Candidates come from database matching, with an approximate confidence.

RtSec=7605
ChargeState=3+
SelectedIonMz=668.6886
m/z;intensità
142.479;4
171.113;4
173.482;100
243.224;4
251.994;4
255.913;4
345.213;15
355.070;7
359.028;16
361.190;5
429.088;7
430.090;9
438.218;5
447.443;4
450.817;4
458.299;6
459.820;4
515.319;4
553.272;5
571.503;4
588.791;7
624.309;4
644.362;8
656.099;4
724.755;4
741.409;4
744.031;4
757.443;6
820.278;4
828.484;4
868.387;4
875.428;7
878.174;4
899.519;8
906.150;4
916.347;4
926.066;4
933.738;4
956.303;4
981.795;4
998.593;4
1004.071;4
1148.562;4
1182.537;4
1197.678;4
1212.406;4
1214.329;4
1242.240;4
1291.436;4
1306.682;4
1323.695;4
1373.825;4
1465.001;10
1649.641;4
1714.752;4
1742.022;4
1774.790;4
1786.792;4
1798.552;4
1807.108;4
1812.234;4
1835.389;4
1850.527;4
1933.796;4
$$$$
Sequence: MSGIATATAAMVAALEGLPTK (probable, 90%)
Modified residues: none | Molecular formula: C86H150N22O28S2 | Precursor mass error: +0.4 ppm | Cleavages seen: 9 of 20 | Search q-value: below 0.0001 | Observed mass: 2003.044 Da | Stretches of unproven order: M1-A10, P19-K21
Ion assignments: 345.213 [y3] | 458.299 [y4] | 515.319 [y5] | 644.362 [y6] | 757.443 [y7] | 828.484 [y8] | 899.519 [y9] | 998.593 [y10] | 875.428 [b10]

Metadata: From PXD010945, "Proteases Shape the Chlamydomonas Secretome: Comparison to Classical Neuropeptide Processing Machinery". Sample origin: Chlamydomonas reinhardtii. Digested with trypsin. MS/MS on Orbitrap Fusion, fragmentation by HCD.